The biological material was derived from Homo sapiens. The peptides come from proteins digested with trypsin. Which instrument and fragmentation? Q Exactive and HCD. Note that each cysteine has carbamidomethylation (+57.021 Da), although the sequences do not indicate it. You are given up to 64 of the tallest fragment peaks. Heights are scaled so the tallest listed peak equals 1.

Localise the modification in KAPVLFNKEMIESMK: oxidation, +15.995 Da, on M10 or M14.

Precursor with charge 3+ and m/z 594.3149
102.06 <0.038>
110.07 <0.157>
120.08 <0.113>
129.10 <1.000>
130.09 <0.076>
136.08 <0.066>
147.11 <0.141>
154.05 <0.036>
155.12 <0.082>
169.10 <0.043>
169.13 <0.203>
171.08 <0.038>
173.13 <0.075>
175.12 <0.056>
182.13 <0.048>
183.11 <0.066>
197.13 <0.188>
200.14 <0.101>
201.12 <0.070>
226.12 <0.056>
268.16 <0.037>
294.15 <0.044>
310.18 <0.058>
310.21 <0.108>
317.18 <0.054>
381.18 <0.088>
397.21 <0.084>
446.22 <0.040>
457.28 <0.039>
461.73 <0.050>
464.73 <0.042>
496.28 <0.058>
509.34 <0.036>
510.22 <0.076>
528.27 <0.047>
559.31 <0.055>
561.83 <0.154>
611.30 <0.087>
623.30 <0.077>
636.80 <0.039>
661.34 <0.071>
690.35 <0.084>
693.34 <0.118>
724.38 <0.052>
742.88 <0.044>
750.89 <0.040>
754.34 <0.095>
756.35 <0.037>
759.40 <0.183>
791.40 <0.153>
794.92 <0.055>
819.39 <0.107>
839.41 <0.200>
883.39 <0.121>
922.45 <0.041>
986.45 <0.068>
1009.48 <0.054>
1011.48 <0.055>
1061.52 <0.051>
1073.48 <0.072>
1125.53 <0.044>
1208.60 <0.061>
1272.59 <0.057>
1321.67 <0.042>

Putting the modification on M14 matches y3 at 381.18, y4 at 510.22 and y5 at 623.30; putting it on M10 does not. The site is M14, that is, KAPVLFNKEMIESM[+15.9949]K.

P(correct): 99%
Labelled peaks: y1-18 = 129.10 | y13-64(2+) = 759.40 | y13(2+) = 791.40 | y1 = 147.11 | y7 = 883.39 | y11(2+) = 693.34 | imm(F) = 120.08 | int. PVL = 310.21 | y7-64 = 819.39 | b2 = 200.14 | y6 = 754.34 | y3 = 381.18 | y6-64 = 690.35 | y5 = 623.30 | y1-17 = 130.09 | y4 = 510.22 | y11-64(2+) = 661.34 | b2-17 = 183.11 | y10-64 = 1208.60 | y10 = 1272.59 | y8 = 1011.48 | y5-64 = 559.31 | y3-64 = 317.18 | y9-64 = 1061.52 | b2-18 = 182.13 | y9 = 1125.53 | y12(2+) = 742.88 | y2 = 294.15 | y4-64 = 446.22 | int. PVLF = 457.28 | y10(2+) = 636.80 | imm(E) = 102.06 | int. APV = 268.16 | b5 = 509.34